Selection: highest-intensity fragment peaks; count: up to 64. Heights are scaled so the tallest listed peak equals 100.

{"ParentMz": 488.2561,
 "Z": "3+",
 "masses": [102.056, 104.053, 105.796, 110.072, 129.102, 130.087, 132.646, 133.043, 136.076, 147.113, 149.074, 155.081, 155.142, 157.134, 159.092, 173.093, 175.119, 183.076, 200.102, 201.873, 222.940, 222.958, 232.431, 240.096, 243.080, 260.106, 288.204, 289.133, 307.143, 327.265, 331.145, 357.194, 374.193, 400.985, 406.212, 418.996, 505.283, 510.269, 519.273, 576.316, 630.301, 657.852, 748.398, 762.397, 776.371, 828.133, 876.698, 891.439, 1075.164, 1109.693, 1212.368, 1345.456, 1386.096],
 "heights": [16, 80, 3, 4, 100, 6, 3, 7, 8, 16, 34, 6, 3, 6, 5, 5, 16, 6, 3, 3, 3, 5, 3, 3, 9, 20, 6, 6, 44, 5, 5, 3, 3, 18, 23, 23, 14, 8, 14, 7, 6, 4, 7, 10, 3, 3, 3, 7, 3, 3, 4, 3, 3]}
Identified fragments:
* 147.113 = y1 +K
* 307.143 = y2 +C(cam)
* 406.212 = y3 +V
* 505.283 = y4 +V
* 576.316 = y5 +A
* 762.397 = y6 +W
* 891.439 = y7 +E
* 510.269 = y8++ +K
* 260.106 = b2 +MQ
* 331.145 = b3 +A
* 129.102 = y1-H2O
* 130.087 = y1-NH3
* 289.133 = y2-H2O
* 657.852 = y11-NH3++
* 243.080 = b2-NH3
* 200.102 = internal QA
* 357.194 = internal WAV
* 102.056 = imm(E)
* 104.053 = imm(M)
* 133.043 = imm(C(cam))
* 159.092 = imm(W)
Suggested sequence: MQALKEWAVVC(cam)K, 99%
Modified residues: carbamidomethylation on C11
Molecular formula: C65H107N17O17S2
Mass error: -0.5 ppm
Intensity explained: 64%
Bond coverage: 10 of 11
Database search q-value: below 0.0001
From protein: DUF1802 family protein (NVIE_3025, A0A060HUZ7)
Location: 1-12
Taxon: Nitrososphaera viennensis
Residues whose order the peaks leave open: M1-Q2

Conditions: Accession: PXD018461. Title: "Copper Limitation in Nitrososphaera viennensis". Sample source (organism): Nitrososphaera viennensis EN76. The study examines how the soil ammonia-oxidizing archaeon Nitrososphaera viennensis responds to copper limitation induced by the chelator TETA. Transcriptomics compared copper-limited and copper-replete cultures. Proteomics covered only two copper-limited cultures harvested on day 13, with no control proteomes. The sample: strain: EN76; material: cells; treatment: copper limitation (TETA chelator); time: 13 days; extract: TRIzol protein extract. Enzyme used for proteolysis: trypsin. Spectra from Q Exactive Plus. Processing: isotope clusters collapsed and converted to charge 1; other peaks left as measured.